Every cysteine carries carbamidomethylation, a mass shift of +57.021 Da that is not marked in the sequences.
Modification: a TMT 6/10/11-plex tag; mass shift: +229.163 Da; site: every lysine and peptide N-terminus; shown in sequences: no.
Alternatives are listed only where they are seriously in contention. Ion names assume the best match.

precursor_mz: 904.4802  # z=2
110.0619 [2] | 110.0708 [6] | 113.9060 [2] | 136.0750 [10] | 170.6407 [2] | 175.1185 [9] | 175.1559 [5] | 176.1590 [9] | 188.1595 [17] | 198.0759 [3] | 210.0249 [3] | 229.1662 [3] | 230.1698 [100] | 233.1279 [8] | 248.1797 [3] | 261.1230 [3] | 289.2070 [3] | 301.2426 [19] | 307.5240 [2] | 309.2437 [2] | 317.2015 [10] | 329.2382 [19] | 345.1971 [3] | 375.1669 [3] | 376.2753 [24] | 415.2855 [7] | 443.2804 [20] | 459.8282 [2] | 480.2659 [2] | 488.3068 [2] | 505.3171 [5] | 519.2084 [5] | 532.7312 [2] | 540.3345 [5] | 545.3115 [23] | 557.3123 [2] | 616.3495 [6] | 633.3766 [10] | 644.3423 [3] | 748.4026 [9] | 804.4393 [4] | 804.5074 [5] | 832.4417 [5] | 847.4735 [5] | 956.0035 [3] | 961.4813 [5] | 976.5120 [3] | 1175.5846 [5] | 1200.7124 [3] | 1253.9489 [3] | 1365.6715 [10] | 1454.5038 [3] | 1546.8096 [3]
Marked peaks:
mz,ion
376.2753,y1
505.3171,y2
633.3766,y3
748.4026,y4
847.4735,y5
976.5120,y6
1365.6715,y9
329.2382,b1
443.2804,b2
540.3345,b3
832.4417,b5
961.4813,b6
1175.5846,b8
616.3495,y3-NH3
301.2426,a1
415.2855,a2
804.4393,a5
375.1669,NPY internal
519.2084,PYEE internal
136.0750,immonium Y
230.1698,cleaved tag
Proposed peptides:
1. VNPYEEVDQEK (confidence 0.99)
Modified residues: only the fixed ones; Elemental formula: C74[13C]8H128N16[15N]2O27; Cleavages seen: 9 of 10; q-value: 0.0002; From protein: Mitochondrial genome maintenance exonuclease 1 (MGME1, Q9BQP7); Residues: 41-51; Residues whose order the peaks leave open: Y4-E5

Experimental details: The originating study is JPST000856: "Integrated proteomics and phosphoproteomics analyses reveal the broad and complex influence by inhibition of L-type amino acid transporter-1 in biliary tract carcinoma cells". Material from Homo sapiens was analysed. Recorded for this sample: strain: KKU-100; material: biliary tract cancer cells; extract: whole proteome. Enzyme: trypsin. Instrument = Q Exactive.